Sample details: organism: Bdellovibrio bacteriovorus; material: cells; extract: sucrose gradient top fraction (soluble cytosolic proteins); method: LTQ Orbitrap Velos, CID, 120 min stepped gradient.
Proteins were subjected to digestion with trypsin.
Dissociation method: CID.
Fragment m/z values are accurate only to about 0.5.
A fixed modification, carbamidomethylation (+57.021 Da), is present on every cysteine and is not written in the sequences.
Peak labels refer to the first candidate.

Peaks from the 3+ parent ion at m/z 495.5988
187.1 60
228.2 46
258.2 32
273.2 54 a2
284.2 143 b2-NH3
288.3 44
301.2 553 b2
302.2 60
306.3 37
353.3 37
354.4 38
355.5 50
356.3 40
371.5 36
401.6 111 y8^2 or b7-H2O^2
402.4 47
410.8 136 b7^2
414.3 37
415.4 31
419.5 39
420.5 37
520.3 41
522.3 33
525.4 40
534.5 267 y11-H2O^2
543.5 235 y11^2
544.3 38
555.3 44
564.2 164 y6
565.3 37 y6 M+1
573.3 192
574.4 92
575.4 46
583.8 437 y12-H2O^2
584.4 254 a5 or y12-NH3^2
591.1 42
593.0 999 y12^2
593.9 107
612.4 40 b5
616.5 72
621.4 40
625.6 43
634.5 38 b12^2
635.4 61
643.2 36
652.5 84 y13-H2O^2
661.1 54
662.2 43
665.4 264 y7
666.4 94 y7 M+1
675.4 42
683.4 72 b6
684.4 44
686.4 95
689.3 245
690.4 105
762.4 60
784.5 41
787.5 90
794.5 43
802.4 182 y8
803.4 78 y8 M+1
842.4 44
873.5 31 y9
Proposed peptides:
1. YHVVLAHTSATSAK | 0.99
Precursor mass error: -2.5 ppm; Bonds covered: 7 of 13; Observed mass: 1483.775 Da; Stretches of unproven order: Y1-H2, V4-L5, S9-S12, A13-K14